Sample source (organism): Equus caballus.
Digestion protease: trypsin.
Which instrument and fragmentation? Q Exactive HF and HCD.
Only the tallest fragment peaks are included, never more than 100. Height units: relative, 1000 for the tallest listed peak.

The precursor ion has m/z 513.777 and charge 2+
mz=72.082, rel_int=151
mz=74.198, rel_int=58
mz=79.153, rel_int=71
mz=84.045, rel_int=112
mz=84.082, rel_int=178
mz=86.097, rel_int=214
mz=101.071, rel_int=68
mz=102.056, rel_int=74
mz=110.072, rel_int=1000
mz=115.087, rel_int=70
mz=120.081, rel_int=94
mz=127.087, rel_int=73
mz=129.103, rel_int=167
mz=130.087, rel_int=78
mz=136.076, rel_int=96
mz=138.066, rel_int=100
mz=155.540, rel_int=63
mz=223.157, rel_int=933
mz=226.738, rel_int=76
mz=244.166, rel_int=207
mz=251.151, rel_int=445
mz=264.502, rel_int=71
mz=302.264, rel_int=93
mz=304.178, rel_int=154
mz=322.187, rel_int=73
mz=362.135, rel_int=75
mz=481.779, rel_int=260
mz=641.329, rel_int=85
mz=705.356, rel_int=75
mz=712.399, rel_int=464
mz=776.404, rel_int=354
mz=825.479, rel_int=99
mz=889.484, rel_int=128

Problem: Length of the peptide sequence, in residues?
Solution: It contains 9 residues.

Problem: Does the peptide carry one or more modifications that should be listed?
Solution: Yes, it has oxidation on M7.

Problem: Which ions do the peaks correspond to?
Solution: immonium K-NH3 84.082, immonium L/I 86.097, immonium H 110.072, y(1)-H2O 129.103, y(1)-NH3 130.087, a(2) 223.157, y(2) 244.166, b(2) 251.151, b(3)-H2O 304.178, b(3) 322.187, precursor-CH4SO^2+ 481.779, y(6) 705.356, y(7)-CH4SO 712.399, y(7) 776.404, y(8) 889.484

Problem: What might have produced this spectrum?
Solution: HIALSNM[Oxidation]PK (prob. 99%)

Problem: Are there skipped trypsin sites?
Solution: It has none.

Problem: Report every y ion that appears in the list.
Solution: y2, y6, y7 and y8.

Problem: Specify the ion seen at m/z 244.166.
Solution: You are looking at y(2) at m/z 244.166, which corresponds to the last 2 residues (PK), charge 1+.